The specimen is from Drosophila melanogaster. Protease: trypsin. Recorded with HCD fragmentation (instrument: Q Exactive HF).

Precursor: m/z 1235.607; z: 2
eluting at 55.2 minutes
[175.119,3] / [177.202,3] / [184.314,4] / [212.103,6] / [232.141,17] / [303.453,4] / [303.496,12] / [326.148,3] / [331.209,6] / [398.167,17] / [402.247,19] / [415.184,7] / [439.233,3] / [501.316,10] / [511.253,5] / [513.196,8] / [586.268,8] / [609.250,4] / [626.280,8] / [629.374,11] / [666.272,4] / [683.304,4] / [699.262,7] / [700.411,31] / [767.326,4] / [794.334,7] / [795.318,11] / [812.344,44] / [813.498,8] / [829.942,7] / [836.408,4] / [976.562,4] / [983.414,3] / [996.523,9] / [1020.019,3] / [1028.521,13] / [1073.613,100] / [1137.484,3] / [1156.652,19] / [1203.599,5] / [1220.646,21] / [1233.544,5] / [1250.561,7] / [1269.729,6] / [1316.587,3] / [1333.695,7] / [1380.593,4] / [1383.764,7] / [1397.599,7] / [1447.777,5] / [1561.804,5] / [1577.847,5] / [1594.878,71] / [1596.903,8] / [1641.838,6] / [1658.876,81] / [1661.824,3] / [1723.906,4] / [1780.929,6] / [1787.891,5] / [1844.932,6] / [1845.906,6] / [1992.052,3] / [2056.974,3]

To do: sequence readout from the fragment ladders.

For the precursor at m/z 1235.607 in charge state 2+, the neutral mass is 2469.199 Da.

y ladder from the C-terminus, baseline water + proton = 19.018:
y1 175.119: +156.101 = R
y2 232.141: +57.022 = G
y3 331.209: +99.068 = V
y4 402.247: +71.038 = A
y5 501.316: +99.069 = V
y6 629.374: +128.058 = Q
y7 700.411: +71.037 = A
y8 813.498: +113.087 = L/I
y9 976.562: +163.064 = Y
y10 1073.613: +97.051 = P
y11 1220.646: +147.033 = M(+15.99)
y13 1447.777: +227.131 = a gap, perhaps A + R, or L/I + N, or Q + V
y14 1561.804: +114.027 = N
y15 1658.876: +97.072 = P
y17 1844.932: +186.056 = a gap, perhaps A + D, or E + G
MH+ - last y ion: 625.27 = a gap that this step does not resolve

b series, N-terminal end first, starting from the mass of a proton (1.007):
b 415.184: +414.177 = a gap that this step does not resolve
b 626.280: +211.096 = a gap, perhaps N + P
b 683.304: +57.024 = G
b 812.344: +129.040 = E
b 1137.484: +325.140 = a gap that this step does not resolve
b 1250.561: +113.077 = L/I
b 1397.599: +147.038 = M(+15.99)

Given the precursor mass, the b ion at 1137.484 and the y ion at 1447.777 break bonds that are 114.05 apart: N

Reading, N- to C-terminus: [gap 414.177][gap 211.096]GEPNNLM[+15.9949]PYLAQVAVGR (unresolved stretches are given as masses). L is written for L/I.

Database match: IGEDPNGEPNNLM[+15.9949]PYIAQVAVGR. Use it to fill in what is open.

Gap 414.177 -> IGED (414.175)
Gap 211.096 -> PN (211.096)
Its calculated mass is 2469.196 Da, and the precursor gives 2469.199.

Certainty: very strong
Annotated peaks: y1 = 175.119 | int PN = 212.103 | y2 = 232.141 | int PNN = 326.148 | y3 = 331.209 | int PNGE = 398.167 | y4 = 402.247 | b4 = 415.184 | int PNNL = 439.233 | y5 = 501.316 | int PNNLM[+15.9949] = 586.268 | b6-NH3 = 609.250 | b6 = 626.280 | y6 = 629.374 | b7-NH3 = 666.272 | b7 = 683.304 | y7 = 700.411 | b8-H2O = 794.334 | b8-NH3 = 795.318 | b8 = 812.344 | y8 = 813.498 | y15^2 = 829.942 | y9 = 976.562 | y19-CH4SO^2 = 996.523 | y19^2 = 1028.521 | y10 = 1073.613 | b11 = 1137.484 | y11-CH4SO = 1156.652 | y11 = 1220.646 | b12-NH3 = 1233.544 | b12 = 1250.561 | y12-CH4SO = 1269.729 | b13 = 1397.599 | y13 = 1447.777 | y14 = 1561.804 | y15-CH4SO = 1594.878 | y15-NH3 = 1641.838 | y15 = 1658.876 | y16-CH4SO = 1723.906 | y17-CH4SO = 1780.929 | y17 = 1844.932